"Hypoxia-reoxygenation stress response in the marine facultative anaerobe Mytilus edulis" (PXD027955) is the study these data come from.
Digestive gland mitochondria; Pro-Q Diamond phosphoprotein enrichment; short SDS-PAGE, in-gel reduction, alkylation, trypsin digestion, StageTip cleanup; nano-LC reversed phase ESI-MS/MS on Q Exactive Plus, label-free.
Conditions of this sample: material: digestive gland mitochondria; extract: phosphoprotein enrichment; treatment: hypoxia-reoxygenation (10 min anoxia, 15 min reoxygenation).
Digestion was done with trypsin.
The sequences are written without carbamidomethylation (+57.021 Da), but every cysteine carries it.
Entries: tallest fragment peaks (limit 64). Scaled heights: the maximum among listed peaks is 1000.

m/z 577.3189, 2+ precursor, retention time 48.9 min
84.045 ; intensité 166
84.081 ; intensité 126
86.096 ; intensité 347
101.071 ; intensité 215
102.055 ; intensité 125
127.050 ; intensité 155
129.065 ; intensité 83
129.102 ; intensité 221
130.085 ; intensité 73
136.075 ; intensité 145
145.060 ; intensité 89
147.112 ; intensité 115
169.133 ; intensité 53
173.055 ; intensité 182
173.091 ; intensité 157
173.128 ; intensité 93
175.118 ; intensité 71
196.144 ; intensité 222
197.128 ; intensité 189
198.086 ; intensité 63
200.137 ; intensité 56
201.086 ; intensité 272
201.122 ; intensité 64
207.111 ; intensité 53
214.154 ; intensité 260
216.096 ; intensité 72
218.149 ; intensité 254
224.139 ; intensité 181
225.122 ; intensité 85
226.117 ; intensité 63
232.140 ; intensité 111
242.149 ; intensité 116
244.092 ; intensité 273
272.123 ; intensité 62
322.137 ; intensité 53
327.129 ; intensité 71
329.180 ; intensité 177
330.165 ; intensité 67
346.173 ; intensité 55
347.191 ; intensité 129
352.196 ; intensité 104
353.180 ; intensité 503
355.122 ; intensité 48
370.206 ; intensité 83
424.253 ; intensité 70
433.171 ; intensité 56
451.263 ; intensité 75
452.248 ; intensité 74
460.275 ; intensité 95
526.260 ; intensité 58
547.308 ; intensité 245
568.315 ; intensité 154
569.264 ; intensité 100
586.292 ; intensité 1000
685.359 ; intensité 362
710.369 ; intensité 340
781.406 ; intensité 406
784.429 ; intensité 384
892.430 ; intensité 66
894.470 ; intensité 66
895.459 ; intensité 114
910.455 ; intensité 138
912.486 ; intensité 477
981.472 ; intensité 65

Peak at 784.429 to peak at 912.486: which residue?
The spacing comes out at 128.057. That corresponds to glutamine (Q), residue mass 128.059.

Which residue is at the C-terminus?
R, that is, arginine.

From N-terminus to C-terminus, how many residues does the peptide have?
It contains 10 residues.

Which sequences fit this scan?
1. QLQVVPQEGR, 99%

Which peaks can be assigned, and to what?
imm E-H2O (84.045); imm L/I (86.096); a1 (101.071); imm E (102.055); int(VP-CO) (169.133); y1 (175.118); int(VP) (197.128); a2 (214.154); b2-H2O (224.139); b2-NH3 (225.122); int(PQ) (226.117); y2 (232.140); b2 (242.149); b3-H2O (352.196); b3-NH3 (353.180); b3 (370.206); int(QVVP) (424.253); b4-H2O (451.263); b4-NH3 (452.248); precursor-H2O^2+ (568.315); y5-NH3 (569.264); y5 (586.292); y6 (685.359); y7 (784.429); y8-H2O (894.470); y8-NH3 (895.459); y8 (912.486)

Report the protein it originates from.
SHSP domain-containing protein (MEDL_17810, A0A8S3R846), residues 137 to 146; number of other genes with the same peptide: 2.

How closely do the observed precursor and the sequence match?
Calc. m/z 577.3198, error -1.6 ppm.

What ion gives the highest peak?
The ion y5 gives the peak at m/z 586.292; it corresponds to the last 5 residues (PQEGR), charge 1+.